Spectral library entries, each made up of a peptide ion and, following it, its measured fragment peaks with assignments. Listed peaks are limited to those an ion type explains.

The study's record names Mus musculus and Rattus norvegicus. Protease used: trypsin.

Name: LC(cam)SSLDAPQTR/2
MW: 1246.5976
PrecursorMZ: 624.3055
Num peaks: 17
175.119 16 y1+
246.127 15 a2+
248.070 9 internal-C(cam)S
274.124 30 b2+
335.102 6 internal-C(cam)SS
430.172 7 b4-H2O+
484.249 8 y4-NH3+
501.279 41 y4+
554.303 9 y5-H2O+
561.277 8 b5+
572.314 78 y5+
687.342 41 y6+
800.424 19 y7+
887.459 34 y8+
974.489 100 y9+
1073.492 12 b10+
1074.501 14 b10+ isotope
Certainty: 0.99

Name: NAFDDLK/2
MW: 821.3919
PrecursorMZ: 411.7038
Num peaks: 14
120.081 64 imm. F
129.102 59 y1-H2O+
130.086 41 y1-NH3+
147.113 70 y1+
158.092 88 a2+
186.088 17 b2+
242.187 9 y2-H2O+
260.197 100 y2+
263.102 8 internal-FD
375.222 26 y3+
378.129 42 internal-FDD
490.250 73 y4+
637.318 51 y5+
708.357 18 y6+
Certainty: 0.99

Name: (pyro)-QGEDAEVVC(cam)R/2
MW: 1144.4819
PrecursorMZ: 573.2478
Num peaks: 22
102.055 14 imm. E
159.076 12 internal-GE-CO
169.061 12 b2+
175.119 65 y1+
187.071 11 internal-GE
201.088 17 internal-AE
229.119 9 internal-EV
245.077 10 internal-ED
270.108 11 a3+
298.103 44 b3+
318.122 22 y2-NH3+
335.149 59 y2+
395.120 31 b4-H2O+
413.130 99 b4+
434.218 98 y3+
484.165 39 b5+
533.285 97 y4+
613.207 13 b6+
644.317 15 y5-H2O+
662.329 100 y5+
733.365 36 y6+
848.390 13 y7+
Certainty: 0.99

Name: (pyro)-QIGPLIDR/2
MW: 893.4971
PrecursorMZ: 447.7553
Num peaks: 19
127.087 33 internal-GP-CO
155.081 28 internal-GP
158.092 5 y1-NH3+
175.119 56 y1+
183.149 16 internal-PL-CO
197.128 33 a2+
211.145 6 internal-PL
225.123 12 b2+
268.165 9 internal-IGP
273.119 12 y2-NH3+
290.146 73 y2+
307.186 33 y5++
335.697 4 y6++
379.197 16 b4+
386.204 6 y3-NH3+
403.230 100 y3+
516.315 71 y4+
613.365 19 y5+
670.387 28 y6+
Certainty: 0.99

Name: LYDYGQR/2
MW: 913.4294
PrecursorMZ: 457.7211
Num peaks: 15
136.076 100 imm. Y
158.092 6 y1-NH3+
175.119 37 y1+
249.160 56 a2+
251.102 6 internal-YD-CO
277.154 6 b2+
279.096 6 internal-YD
343.172 5 y3-NH3+
360.199 14 y3+
392.179 5 b3+
506.233 6 y4-NH3+
523.262 79 y4+
621.257 5 y5-NH3+
638.289 95 y5+
801.350 36 y6+
Certainty: 0.99